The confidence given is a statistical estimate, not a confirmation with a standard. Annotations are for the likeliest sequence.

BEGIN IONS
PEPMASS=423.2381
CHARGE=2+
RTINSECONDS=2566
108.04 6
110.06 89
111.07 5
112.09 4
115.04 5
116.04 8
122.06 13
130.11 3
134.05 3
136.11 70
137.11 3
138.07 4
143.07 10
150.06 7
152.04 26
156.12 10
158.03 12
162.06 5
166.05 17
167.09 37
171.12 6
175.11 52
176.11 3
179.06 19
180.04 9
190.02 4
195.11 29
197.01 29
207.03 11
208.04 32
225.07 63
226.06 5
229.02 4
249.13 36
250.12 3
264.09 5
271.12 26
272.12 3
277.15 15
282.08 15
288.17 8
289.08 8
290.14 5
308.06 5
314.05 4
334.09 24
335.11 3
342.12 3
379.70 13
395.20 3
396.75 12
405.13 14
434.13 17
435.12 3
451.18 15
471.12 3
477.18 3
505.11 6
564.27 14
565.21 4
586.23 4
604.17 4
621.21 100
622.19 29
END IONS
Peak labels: 110.06 immonium H | 136.11 immonium Y | 158.03 y1-NH3 | 175.11 y1 | 197.01 a2 | 207.03 b2-H2O | 225.07 b2 | 264.09 b3-H2O | 271.12 y2-NH3 | 282.08 b3 | 288.17 y2 | 379.70 y6 2+ | 395.20 b4 | 451.18 y3 | 564.27 y4 | 565.21 y4 13C | 621.21 y5 | 622.19 y5 13C
Proposed sequence: SHGIYIR (confidence 99%)
Modified residues: none | Calculated monoisotopic mass: 844.4555 Da | Explained intensity: 55% | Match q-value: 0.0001 | From protein: Putative major head protein (ORF122, F1D1E5) | Measured neutral mass: 844.462 Da | Order not fixed by the main ion series: none

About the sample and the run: Species listed for the study: Vibrio cholerae O1 biovar El Tor str. N16961 and Vibrio phage ICP1_2006_E. Conditions of this sample: strain: ICP1_2006_Dha_E deltaCRISPR deltacas2-3; material: purified ICP1 virions; genotype: PLE-negative host; treatment: infection with ICP1_2006_Dha_E deltaCRISPR deltacas2-3 at MOI 2.5. The peptides result from digestion with trypsin. Spectra were acquired by HCD fragmentation; the instrument was Orbitrap Fusion Lumos. MS2 resolution: low (0.5 m/z tolerance).